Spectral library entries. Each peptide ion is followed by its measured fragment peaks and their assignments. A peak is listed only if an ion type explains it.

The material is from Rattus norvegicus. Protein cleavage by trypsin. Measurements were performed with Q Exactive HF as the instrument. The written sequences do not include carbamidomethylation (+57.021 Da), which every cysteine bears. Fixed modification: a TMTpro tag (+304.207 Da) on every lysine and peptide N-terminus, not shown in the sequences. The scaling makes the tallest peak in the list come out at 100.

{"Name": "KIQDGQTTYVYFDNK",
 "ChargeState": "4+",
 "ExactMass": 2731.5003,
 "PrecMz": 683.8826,
 "mz": [120.081, 136.076, 305.215, 451.320, 565.363, 663.364, 680.391, 737.517, 827.459, 850.600, 978.660, 990.521, 1093.686, 1150.708, 1250.772, 1278.767, 1361.796, 1379.815, 1452.868, 1462.852, 1480.863, 1615.932, 1625.915, 1643.927, 1715.000, 1742.994],
 "y": [33, 82, 15, 27, 27, 8, 27, 7, 28, 15, 29, 15, 40, 22, 5, 36, 33, 24, 8, 100, 57, 24, 35, 60, 6, 32],
 "label": ["Imm-F", "Imm-Y", "whole tag", "y1", "y2", "y3-NH3", "y3", "b1", "y4", "b2", "b3", "y5", "b4", "b5", "a6", "b6", "b7-H2O", "b7", "a8", "b8-H2O", "b8", "a9", "b9-H2O", "b9", "a10", "b10"]}
Estimated probability: 99%